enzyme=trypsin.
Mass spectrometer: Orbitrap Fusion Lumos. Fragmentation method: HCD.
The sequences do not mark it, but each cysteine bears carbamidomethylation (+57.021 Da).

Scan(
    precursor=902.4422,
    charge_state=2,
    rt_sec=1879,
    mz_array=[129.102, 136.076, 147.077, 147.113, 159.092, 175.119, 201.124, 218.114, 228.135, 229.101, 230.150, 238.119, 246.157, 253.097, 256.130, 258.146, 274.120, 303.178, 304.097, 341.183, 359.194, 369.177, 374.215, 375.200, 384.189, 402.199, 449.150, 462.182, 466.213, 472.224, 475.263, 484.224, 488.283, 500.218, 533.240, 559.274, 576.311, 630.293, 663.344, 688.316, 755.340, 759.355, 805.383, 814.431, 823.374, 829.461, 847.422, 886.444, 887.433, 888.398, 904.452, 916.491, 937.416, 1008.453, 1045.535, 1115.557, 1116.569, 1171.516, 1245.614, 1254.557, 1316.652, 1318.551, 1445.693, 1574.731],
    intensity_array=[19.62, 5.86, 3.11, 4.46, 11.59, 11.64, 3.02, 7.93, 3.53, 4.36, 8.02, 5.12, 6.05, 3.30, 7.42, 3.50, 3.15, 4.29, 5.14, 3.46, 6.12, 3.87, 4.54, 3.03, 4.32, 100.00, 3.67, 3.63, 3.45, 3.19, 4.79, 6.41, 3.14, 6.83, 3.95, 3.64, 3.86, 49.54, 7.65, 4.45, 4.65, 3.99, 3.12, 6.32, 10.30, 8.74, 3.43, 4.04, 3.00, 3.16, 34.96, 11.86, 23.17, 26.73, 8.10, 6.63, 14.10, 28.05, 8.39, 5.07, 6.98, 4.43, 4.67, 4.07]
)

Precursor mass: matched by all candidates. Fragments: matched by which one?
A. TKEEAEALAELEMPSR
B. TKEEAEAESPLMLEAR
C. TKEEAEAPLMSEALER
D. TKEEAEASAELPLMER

TKEEAEAESPLMLEAR, choice B. b and y ions matched: 12 for A, 18 for B, 13 for C and 12 for D.

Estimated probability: 99%
Assignments: 175.119 y1, 230.150 b2, 246.157 y2, 341.183 b3-18, 359.194 b3, 375.200 y3, 488.283 y4, 559.274 b5, 688.316 b6, 759.355 b7, 829.461 y7, 888.398 b8, 916.491 y8, 1045.535 y9, 1116.569 y10, 1245.614 y11, 1316.652 y12, 1445.693 y13, 1574.731 y14